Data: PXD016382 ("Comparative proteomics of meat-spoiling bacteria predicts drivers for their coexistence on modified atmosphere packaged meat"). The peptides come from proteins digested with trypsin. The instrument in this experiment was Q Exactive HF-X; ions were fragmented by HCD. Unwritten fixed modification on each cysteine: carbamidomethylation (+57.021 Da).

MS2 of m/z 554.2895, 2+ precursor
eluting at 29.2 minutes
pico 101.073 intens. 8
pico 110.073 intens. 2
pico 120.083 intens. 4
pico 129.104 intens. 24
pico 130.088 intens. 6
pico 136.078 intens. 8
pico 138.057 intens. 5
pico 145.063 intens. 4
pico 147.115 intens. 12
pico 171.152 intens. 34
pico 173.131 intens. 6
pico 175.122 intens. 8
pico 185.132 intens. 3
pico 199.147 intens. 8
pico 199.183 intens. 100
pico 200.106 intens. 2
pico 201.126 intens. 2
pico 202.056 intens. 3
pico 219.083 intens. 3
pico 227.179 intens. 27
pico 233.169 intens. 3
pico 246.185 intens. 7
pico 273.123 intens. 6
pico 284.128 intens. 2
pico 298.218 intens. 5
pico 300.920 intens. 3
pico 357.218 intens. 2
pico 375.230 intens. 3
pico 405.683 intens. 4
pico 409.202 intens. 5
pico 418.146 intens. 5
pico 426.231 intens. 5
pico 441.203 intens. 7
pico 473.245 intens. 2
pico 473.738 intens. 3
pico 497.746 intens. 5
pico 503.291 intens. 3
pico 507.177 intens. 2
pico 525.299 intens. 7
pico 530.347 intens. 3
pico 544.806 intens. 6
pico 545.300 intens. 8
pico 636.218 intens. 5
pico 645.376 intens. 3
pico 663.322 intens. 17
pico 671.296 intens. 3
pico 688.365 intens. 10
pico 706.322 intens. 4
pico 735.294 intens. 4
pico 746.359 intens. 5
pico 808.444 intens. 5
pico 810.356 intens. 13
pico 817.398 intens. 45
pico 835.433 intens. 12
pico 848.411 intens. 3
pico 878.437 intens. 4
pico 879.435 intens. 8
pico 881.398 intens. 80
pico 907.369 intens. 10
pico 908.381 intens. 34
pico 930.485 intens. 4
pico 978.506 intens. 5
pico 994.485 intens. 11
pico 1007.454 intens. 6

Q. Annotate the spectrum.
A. y1 +K (147.115), y2 +V (246.185), y3 +E (375.230), y4 +Q (503.291), y5 +C (663.322), y6 +M[+15.9949] (810.356), y6++ (405.683), y7 +A (881.398), y7++ (441.203), y8 +I (994.485), y8++ (497.746), b2 +II (227.179), b3 +A (298.218), y1-H2O (129.104), y1-NH3 (130.088), y3-H2O (357.218), y6-CH4SO (746.359), y7-CH4SO (817.398), y7-CH4SO++ (409.202), y8-CH4SO (930.485), a2 (199.183), internal IA (185.132), internal AM[+15.9949] (219.083), internal CQE (418.146), internal AM[+15.9949]CQ (507.177), imm Q (101.073)

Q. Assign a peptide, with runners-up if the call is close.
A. {"IIAM[+15.9949]CQEVK": 0.99}

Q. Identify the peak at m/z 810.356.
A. At m/z 810.356: y6, corresponding to the last 6 residues (MCQEVK), charge 1+.

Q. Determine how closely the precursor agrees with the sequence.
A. The calculated m/z is 554.2805, so the error is +16.3 ppm.

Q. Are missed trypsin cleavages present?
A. No, none.

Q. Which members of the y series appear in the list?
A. y1, y2, y3, y4, y5, y6, y7 and y8.